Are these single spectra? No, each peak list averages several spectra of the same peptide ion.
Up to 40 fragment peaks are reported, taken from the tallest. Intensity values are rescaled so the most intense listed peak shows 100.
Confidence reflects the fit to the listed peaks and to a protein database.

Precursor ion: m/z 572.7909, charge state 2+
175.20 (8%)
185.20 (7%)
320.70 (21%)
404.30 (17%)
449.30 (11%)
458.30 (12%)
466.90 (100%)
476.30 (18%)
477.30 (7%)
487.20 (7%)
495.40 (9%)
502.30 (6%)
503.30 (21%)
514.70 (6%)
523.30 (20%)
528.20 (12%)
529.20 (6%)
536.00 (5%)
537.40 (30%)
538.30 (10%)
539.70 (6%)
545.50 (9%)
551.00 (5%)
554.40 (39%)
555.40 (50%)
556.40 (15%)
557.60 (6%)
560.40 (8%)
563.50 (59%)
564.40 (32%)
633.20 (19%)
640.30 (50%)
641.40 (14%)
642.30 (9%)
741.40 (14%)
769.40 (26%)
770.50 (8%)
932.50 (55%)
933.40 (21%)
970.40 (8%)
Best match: VIYEHVNDR
ID confidence: 0.99
Alternative assignments: none
Modifications: none; Chemical formula: C50H77N15O16; Calculated mass: 1143.5673 Da; Intensity explained: 58%; Cleavages seen: 7 of 8; Organism: Schizosaccharomyces pombe
Peaks accounted for:
y1 175.20
y3 404.30
y4 503.30
y5 640.30
y5^2+ 320.70
y6 769.40
y7 932.50
y7^2+ 466.90
y8^2+ 523.30
b6 741.40
b8 970.40
b4-H2O 487.20
a2 185.20
precursor-H2O^2+ 563.50
y5 13C 641.40
y6 13C 770.50
y7 13C 933.40

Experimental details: The sample comes from Schizosaccharomyces pombe. Fragmentation | CID. Expect fragment mass errors of up to 0.5 m/z.